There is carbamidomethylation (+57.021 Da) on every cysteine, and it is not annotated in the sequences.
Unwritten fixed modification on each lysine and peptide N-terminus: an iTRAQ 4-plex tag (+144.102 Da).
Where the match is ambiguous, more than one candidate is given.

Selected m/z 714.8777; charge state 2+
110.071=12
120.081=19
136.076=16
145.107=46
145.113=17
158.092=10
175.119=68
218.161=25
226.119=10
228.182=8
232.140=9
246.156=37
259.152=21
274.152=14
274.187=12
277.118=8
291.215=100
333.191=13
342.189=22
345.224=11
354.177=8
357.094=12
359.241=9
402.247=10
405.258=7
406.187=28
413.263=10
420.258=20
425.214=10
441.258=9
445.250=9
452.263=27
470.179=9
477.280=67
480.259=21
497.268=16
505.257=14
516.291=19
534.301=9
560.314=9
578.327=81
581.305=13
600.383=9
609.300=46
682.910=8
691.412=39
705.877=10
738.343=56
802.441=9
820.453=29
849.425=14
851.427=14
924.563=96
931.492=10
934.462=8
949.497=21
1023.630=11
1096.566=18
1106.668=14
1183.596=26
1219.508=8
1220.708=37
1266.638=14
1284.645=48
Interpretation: TSFEELTGEK
Confidence: 0.99
Other possibilities: none in contention
Formula: C57[13C]6H101N13[15N]2O22
Calculated mass: 1427.7388 Da
Bond coverage: 9 of 9
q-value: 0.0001
Cleavage: one end was not made by the enzyme
Order taken from the database: none
Fragment assignments: imm(F) = 120.081, a1 = 218.161, b1 = 246.156, y1-NH3 = 274.187, internal FE = 277.118, y1 = 291.215, b2 = 333.191, y2-H2O = 402.247, y2 = 420.258, a3 = 452.263, y3 = 477.280, b3 = 480.259, y4-H2O = 560.314, y4 = 578.327, a4 = 581.305, b4 = 609.300, y5 = 691.412, p-H2O²⁺ = 705.877, b5 = 738.343, y6-H2O = 802.441, y6 = 820.453, b6 = 851.427, y7-H2O = 931.492, b7-H2O = 934.462, y7 = 949.497, y8 = 1096.566, y9 = 1183.596

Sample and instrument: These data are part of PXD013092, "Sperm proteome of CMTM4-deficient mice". Material from Mus musculus was analysed. Recorded for this sample: material: sperm; itraq mix: Cmtm4 knockout and wild type. The protease used was trypsin. Analysis was carried out on Q Exactive.